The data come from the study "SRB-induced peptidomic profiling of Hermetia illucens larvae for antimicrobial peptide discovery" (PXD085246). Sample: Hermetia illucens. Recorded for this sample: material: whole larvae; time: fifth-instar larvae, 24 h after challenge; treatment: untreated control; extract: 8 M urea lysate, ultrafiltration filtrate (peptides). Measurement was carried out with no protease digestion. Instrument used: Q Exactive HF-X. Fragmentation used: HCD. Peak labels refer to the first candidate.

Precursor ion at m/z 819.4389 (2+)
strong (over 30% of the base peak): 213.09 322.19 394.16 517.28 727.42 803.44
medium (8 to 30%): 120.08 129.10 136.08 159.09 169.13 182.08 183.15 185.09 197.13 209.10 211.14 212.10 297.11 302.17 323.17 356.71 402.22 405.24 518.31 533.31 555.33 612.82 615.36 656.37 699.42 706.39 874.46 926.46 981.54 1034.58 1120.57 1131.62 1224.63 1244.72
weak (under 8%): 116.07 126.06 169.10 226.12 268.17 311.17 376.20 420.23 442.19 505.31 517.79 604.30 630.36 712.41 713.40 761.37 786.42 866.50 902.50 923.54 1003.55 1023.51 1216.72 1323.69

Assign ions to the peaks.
{"y1": 182.08, "y2": 297.11, "y3": 394.16, "y5": 604.30, "y8": 926.46, "y9": 1023.51, "y10": 1120.57, "b2": 209.10, "b3": 322.19, "b5": 518.31, "b6": 615.36, "b7": 712.41, "b7++": 356.71, "b8++": 405.24, "b10": 1034.58, "b10++": 517.79, "b12": 1244.72, "a12": 1216.72, "internal PPPQ": 420.23, "internal PPPPQ": 517.28, "internal PPQPI": 533.31, "Imm-Y": 136.08}

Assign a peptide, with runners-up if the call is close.
AHLPVPPPPQPIPDY
Confidence: 0.99